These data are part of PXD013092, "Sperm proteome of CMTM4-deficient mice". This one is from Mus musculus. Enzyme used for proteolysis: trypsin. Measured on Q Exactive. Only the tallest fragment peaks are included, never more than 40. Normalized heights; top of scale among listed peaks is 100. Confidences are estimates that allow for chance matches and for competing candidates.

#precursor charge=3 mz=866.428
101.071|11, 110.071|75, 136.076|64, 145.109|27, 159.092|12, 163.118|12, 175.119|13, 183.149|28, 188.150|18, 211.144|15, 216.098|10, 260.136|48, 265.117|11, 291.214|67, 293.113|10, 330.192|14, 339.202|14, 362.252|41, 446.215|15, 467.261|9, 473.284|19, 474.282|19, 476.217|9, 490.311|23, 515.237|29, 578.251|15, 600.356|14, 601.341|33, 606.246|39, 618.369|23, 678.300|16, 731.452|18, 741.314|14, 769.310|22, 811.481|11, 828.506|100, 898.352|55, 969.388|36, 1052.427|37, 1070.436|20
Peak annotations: 291.214 is y1 | 362.252 is y2 | 490.311 is y3 | 618.369 is y4 | 731.452 is y5 | 828.506 is y6 | 260.136 is b1 | 446.215 is b2 | 606.246 is b3 | 769.310 is b4 | 898.352 is b5 | 969.388 is b6 | 1070.436 is b7 | 473.284 is y3-NH3 | 600.356 is y4-H2O | 601.341 is y4-NH3 | 811.481 is y6-NH3 | 1052.427 is b7-H2O | 578.251 is a3 | 741.314 is a4 | 183.149 is int. PI-CO | 211.144 is int. PI | 216.098 is int. SQ | 265.117 is int. TY | 293.113 is int. YE | 339.202 is int. PIQ | 467.261 is int. PIQQ | 101.071 is immonium Q | 110.071 is immonium H | 136.076 is immonium Y | 159.092 is immonium W | 145.109 is intact tag
Putative peptide: [+144.1021]-DWC[+57.0215]YEATYSQLAHPIQQAK[+144.1021], 99%
PTMs: an iTRAQ 4-plex tag on the N-terminus, carbamidomethylation on C3 and an iTRAQ 4-plex tag on K19; Formula: C111[13C]6H173N29[15N]2O34S; Theoretical neutral mass: 2596.2624 Da; Bonds covered: 13 of 18; Order not fixed by the main ion series: Y8-H13